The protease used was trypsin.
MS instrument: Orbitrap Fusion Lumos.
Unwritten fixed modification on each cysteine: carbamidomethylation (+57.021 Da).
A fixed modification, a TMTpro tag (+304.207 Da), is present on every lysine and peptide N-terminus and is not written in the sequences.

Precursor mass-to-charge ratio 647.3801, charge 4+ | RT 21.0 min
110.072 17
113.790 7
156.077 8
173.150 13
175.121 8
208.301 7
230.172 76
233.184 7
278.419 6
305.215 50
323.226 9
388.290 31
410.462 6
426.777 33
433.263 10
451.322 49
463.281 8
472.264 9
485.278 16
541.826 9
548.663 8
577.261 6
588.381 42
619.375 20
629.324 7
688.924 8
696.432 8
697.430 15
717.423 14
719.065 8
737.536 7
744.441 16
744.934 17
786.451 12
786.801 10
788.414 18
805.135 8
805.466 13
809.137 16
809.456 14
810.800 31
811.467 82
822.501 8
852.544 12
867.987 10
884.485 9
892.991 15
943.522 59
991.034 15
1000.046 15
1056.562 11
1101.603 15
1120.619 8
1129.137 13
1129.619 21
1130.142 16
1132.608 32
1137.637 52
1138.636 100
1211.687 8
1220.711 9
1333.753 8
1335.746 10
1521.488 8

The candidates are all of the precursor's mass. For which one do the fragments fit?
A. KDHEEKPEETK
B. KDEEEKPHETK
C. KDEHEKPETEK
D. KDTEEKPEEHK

Which one? D, KDTEEKPEEHK.

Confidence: 99%
Explained peaks:
110.072: immonium H
305.215: whole tag
426.777: b2^2
451.322: y1
472.264: y5^2
541.826: b4^2
548.663: b6^3
588.381: y2
717.423: y3
822.501: b6^2
852.544: b2
867.987: y9^2
943.522: y5
1211.687: b5